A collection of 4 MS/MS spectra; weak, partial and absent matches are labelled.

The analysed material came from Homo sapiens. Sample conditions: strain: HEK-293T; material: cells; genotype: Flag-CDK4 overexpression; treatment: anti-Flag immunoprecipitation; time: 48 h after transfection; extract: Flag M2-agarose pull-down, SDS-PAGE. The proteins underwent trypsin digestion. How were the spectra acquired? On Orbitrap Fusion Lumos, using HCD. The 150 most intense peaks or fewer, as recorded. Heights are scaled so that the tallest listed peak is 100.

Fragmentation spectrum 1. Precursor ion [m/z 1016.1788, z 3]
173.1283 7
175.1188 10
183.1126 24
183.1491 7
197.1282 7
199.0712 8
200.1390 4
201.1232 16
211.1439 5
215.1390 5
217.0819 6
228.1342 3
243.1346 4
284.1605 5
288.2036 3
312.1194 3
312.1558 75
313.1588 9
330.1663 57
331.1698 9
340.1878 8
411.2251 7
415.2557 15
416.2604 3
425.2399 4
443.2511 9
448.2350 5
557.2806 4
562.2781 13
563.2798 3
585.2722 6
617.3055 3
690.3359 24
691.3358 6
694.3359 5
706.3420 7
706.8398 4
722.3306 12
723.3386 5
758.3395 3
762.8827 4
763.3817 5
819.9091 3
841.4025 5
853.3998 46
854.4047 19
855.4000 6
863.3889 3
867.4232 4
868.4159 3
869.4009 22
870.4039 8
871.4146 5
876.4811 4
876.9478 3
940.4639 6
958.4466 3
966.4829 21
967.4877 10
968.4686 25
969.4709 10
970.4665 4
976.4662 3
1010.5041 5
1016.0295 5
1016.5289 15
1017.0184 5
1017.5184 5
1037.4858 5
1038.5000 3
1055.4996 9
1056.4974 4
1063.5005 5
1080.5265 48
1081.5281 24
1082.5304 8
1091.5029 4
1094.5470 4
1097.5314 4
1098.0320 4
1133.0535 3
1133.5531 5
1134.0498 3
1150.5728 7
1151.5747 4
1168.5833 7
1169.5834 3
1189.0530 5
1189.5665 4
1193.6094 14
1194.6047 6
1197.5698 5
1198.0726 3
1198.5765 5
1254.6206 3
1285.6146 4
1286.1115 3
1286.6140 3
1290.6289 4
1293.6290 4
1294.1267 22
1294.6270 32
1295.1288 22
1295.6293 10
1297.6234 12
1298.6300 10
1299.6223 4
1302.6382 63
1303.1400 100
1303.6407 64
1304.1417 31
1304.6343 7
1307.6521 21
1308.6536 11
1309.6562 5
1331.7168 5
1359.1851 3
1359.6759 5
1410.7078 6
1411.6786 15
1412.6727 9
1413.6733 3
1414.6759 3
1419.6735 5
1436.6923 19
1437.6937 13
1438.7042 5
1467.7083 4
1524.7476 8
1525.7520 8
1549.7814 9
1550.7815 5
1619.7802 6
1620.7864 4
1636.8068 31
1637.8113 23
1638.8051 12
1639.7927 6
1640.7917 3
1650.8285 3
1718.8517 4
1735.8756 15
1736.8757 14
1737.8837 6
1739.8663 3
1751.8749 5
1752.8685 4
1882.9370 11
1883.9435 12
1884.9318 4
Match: LSEIPIEAC[Propionamide]HFVSLENLNLYQNC[Carbamidomethyl]IR
Match confidence: 0.75
Could also be: none
Precursor neutral mass: 3045.515 Da
Ions assigned: a2 at 173.1283 | y1 at 175.1188 | b2-18 at 183.1126 | int. IP-28 at 183.1491 | int. SE-18 at 199.0712 | int. NL-28 at 200.1390 | b2 at 201.1232 | int. IP at 211.1439 | int. EI-28 at 215.1390 | int. SE at 217.0819 | int. NL at 228.1342 | int. EI at 243.1346 | y2 at 288.2036 | b3-18 at 312.1558 | b3-18 13C at 313.1588 | b3 at 330.1663 | b3 13C at 331.1698 | int. EIP at 340.1878 | int. PIEA at 411.2251 | a4 at 415.2557 | a4 13C at 416.2604 | b4-18 at 425.2399 | b4 at 443.2511 | y3 at 448.2350 | y4 at 562.2781 | y4 13C at 563.2798 | int. PIEAC[Propionamide] at 585.2722 | y5 at 690.3359 | y5 13C at 691.3358 | int. PIEAC[Propionamide]H at 722.3306 | int. PIEAC[Propionamide]H 13C at 723.3386 | y6 at 853.3998 | y6 13C at 854.4047 | y7 at 966.4829 | y7 13C at 967.4877 | y16^2 at 1010.5041 | y8-17 at 1063.5005 | y8 at 1080.5265 | y8 13C at 1081.5281 | y8 13C2 at 1082.5304 | y17^2 at 1097.5314 | y17^2 13C at 1098.0320 | y18^2 at 1133.0535 | y18^2 13C at 1133.5531 | y18^2 13C2 at 1134.0498 | y19-17^2 at 1189.0530 | y9 at 1193.6094 | y9 13C at 1194.6047 | y19^2 at 1197.5698 | y19^2 13C at 1198.0726 | y19^2 13C2 at 1198.5765 | y10-17 at 1290.6289 | b11-18 at 1293.6290 | y21-17^2 at 1294.1267 | y21-17^2 13C at 1294.6270 | y21-17^2 13C2 at 1295.1288 | y21-17^2 13C3 at 1295.6293 | y21^2 at 1302.6382 | y21^2 13C at 1303.1400 | y21^2 13C2 at 1303.6407 | y21^2 13C3 at 1304.1417 | y10 at 1307.6521 | y10 13C at 1308.6536 | y10 13C2 at 1309.6562 | y22^2 at 1359.1851 | y22^2 13C at 1359.6759 | b12 at 1410.7078 | y11-17 at 1419.6735 | y11 at 1436.6923 | y11 13C at 1437.6937 | y11 13C2 at 1438.7042 | y12 at 1549.7814 | y12 13C at 1550.7815 | y13-17 at 1619.7802 | y13-17 13C at 1620.7864 | y13 at 1636.8068 | y13 13C at 1637.8113 | y13 13C2 at 1638.8051 | y14-17 at 1718.8517 | y14 at 1735.8756 | y14 13C at 1736.8757 | y14 13C2 at 1737.8837 | b15 at 1739.8663 | y15 at 1882.9370 | y15 13C at 1883.9435 | y15 13C2 at 1884.9318

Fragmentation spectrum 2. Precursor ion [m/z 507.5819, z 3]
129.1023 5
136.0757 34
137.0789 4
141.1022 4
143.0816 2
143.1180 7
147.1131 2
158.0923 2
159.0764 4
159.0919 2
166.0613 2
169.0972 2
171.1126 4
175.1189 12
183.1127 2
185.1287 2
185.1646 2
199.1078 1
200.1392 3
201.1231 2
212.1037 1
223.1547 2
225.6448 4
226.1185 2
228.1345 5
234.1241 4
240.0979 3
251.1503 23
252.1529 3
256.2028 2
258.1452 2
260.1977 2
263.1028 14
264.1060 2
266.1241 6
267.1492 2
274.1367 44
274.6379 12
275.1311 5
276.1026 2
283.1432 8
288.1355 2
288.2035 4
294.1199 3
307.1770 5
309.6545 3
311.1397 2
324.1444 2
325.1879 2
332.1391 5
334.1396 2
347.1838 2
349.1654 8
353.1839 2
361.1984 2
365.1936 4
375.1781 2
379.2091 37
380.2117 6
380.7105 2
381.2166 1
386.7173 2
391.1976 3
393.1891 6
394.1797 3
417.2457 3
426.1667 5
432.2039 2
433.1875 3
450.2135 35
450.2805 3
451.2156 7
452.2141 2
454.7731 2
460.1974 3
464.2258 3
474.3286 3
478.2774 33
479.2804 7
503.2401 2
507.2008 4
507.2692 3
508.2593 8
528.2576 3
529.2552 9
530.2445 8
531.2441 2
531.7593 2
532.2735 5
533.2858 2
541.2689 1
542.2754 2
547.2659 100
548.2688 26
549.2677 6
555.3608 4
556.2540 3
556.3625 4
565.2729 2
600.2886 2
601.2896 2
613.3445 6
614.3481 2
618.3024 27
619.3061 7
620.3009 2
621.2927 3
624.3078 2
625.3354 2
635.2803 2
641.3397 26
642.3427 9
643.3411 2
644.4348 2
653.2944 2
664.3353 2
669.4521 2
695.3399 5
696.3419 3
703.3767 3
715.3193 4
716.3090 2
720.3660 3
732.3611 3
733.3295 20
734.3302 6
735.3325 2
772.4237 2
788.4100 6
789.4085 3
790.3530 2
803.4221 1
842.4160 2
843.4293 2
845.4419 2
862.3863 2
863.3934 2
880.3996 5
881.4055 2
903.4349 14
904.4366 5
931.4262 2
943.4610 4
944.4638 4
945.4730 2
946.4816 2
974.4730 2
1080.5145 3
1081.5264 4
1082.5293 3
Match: LHQVYFDAPTC[Propionamide]R
Match confidence: 0.90
Could also be: none
Bonds covered: 10 of 11 | Protein match: Synaptophysin (SYP, P08247) | Species: Homo sapiens | Precursor neutral mass: 1519.724 Da | Order not fixed by the main ion series: L1-H2
Ions assigned: immonium Y at 136.0757 | immonium Y 13C at 137.0789 | int. AP-28 at 141.1022 | y1-17 at 158.0923 | int. AP at 169.0972 | int. PT-28 at 171.1126 | y1 at 175.1189 | int. PT at 199.1078 | int. QV-28 at 200.1392 | a2 at 223.1547 | int. QV at 228.1345 | b2 at 251.1503 | b2 13C at 252.1529 | int. FD at 263.1028 | int. FD 13C at 264.1060 | int. HQ at 266.1241 | y4^2 at 274.1367 | y4^2 13C at 274.6379 | int. TC[Propionamide] at 276.1026 | int. YF-28 at 283.1432 | y5^2 at 309.6545 | int. YF at 311.1397 | y2-17 at 332.1391 | int. FDA at 334.1396 | y2 at 349.1654 | b3-18 at 361.1984 | int. HQV at 365.1936 | b3 at 379.2091 | b3 13C at 380.2117 | b3 13C2 at 381.2166 | int. QVY at 391.1976 | int. YFD at 426.1667 | y3-18 at 432.2039 | y3-17 at 433.1875 | y3 at 450.2135 | a4 at 450.2805 | y3 13C at 451.2156 | b4 at 478.2774 | b4 13C at 479.2804 | int. HQVY at 528.2576 | y4-18 at 529.2552 | y4-17 at 530.2445 | y4-17 13C at 531.2441 | y4 at 547.2659 | y4 13C at 548.2688 | y4 13C2 at 549.2677 | y5-18 at 600.2886 | a5 at 613.3445 | a5 13C at 614.3481 | y5 at 618.3024 | y5 13C at 619.3061 | b5-17 at 624.3078 | b5 at 641.3397 | b5 13C at 642.3427 | b5 13C2 at 643.3411 | y6-18 at 715.3193 | y6-17 at 716.3090 | y6 at 733.3295 | y6 13C at 734.3302 | y6 13C2 at 735.3325 | b6 at 788.4100 | b6 13C at 789.4085 | y7-18 at 862.3863 | y7-18 13C at 863.3934 | y7 at 880.3996 | y7 13C at 881.4055 | b7 at 903.4349 | b7 13C at 904.4366 | a8 at 946.4816 | b8 at 974.4730

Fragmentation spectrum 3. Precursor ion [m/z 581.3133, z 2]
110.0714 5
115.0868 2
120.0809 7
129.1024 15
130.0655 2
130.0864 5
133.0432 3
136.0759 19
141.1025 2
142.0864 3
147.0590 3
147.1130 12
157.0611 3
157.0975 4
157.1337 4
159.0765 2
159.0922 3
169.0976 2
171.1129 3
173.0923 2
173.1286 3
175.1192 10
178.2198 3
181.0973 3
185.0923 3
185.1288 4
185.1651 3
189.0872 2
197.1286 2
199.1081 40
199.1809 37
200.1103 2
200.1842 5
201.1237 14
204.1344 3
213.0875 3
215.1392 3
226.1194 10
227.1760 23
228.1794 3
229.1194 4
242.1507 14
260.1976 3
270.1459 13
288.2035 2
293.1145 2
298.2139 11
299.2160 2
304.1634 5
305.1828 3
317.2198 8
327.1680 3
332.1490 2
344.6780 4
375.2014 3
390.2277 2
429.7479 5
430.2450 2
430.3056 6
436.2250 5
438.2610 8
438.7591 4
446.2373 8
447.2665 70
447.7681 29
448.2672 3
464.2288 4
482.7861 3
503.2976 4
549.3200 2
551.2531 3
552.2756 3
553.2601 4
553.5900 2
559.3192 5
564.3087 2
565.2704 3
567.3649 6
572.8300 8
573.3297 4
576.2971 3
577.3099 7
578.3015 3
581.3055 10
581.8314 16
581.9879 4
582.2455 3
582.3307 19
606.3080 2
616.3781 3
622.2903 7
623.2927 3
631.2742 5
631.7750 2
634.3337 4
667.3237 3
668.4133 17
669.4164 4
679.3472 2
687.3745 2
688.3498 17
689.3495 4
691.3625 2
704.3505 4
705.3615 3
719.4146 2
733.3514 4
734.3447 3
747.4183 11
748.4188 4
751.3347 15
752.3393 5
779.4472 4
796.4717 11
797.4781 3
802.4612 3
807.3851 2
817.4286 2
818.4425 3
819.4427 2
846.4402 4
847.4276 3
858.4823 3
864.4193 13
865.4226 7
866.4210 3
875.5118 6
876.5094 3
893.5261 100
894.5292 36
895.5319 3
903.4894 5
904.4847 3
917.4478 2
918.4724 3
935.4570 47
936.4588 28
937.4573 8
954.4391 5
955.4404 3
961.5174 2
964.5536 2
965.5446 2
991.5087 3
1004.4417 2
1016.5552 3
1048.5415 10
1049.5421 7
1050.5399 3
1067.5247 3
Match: ILALEADM[Carbamidomethyl]TK
Match confidence: 0.60
Could also be: none
Precursor neutral mass: 1160.612 Da
Ions assigned: y1-18 at 129.1024 | y1-17 at 130.0864 | y1 at 147.1130 | a2 at 199.1809 | a2 13C at 200.1842 | b2 at 227.1760 | b2 13C at 228.1794 | b3 at 298.2139 | b3 13C at 299.2160 | y3 at 436.2250 | y4 at 551.2531 | y5 at 622.2903 | y5 13C at 623.2927 | y6 at 751.3347 | y6 13C at 752.3393 | y7 at 864.4193 | y7 13C at 865.4226 | y7 13C2 at 866.4210 | y8-18 at 917.4478 | y8 at 935.4570 | y8 13C at 936.4588 | y8 13C2 at 937.4573 | y9 at 1048.5415 | y9 13C at 1049.5421 | y9 13C2 at 1050.5399

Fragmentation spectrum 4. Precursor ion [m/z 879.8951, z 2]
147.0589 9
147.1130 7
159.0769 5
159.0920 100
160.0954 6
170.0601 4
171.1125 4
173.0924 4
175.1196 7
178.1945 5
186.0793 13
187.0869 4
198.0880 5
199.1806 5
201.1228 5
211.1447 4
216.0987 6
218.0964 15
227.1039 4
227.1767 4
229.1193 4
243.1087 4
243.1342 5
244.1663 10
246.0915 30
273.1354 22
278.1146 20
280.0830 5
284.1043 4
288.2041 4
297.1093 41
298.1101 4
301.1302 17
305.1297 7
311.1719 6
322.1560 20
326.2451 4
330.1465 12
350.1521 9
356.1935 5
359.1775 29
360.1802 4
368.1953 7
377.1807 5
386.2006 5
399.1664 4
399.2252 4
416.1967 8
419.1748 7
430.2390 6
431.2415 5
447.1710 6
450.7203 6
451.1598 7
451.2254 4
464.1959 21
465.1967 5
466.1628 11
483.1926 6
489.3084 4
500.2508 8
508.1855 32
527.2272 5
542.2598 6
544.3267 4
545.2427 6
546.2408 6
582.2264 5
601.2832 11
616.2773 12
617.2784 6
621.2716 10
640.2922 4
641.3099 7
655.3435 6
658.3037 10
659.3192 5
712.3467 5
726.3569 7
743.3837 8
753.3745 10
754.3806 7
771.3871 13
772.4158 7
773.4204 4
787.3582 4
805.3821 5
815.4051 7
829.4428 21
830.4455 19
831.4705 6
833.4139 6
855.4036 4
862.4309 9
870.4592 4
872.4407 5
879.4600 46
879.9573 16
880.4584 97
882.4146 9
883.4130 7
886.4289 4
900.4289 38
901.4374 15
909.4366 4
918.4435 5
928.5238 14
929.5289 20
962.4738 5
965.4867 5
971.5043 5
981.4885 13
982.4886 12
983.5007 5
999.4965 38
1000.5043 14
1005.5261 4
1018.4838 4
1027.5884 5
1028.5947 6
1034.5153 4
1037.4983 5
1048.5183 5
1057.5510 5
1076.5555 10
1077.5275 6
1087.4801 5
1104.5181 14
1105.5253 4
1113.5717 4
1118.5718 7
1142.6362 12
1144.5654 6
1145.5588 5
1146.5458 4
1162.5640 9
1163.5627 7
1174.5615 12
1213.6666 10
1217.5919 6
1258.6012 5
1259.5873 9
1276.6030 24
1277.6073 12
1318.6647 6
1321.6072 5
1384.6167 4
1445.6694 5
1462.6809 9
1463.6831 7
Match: C[Propionamide]ALGGQGLEVYNWYD
Match confidence: 0.70
Could also be: none
Precursor neutral mass: 1757.776 Da
Ions assigned: a1 at 147.0589 | immonium W at 159.0920 | immonium W 13C at 160.0954 | int. LG at 171.1125 | int. EV-28 at 201.1228 | a2 at 218.0964 | int. EV at 229.1193 | int. GGQ at 243.1087 | int. LE at 243.1342 | b2 at 246.0915 | int. NW-28 at 273.1354 | int. YN at 278.1146 | y2 at 297.1093 | y2 13C at 298.1101 | int. NW at 301.1302 | int. WY-28 at 322.1560 | int. WY at 350.1521 | int. LGGQ at 356.1935 | b3 at 359.1775 | b3 13C at 360.1802 | int. VYN at 377.1807 | int. GLEV at 399.2252 | b4 at 416.1967 | int. YNW at 464.1959 | int. YNW 13C at 465.1967 | y3 at 483.1926 | b6 at 601.2832 | b7-18 at 640.2922 | b7 at 658.3037 | b8-18 at 753.3745 | b8-18 13C at 754.3806 | b8 at 771.3871 | b9-18 at 882.4146 | b9-18 13C at 883.4130 | b9 at 900.4289 | b9 13C at 901.4374 | a10 at 971.5043 | b10-18 at 981.4885 | b10-18 13C at 982.4886 | b10-18 13C2 at 983.5007 | b10 at 999.4965 | b10 13C at 1000.5043 | b11-18 at 1144.5654 | b11-18 13C at 1145.5588 | b11 at 1162.5640 | b11 13C at 1163.5627 | b12-18 at 1258.6012 | b12-17 at 1259.5873 | b12 at 1276.6030 | b12 13C at 1277.6073 | b13-17 at 1445.6694 | b13 at 1462.6809 | b13 13C at 1463.6831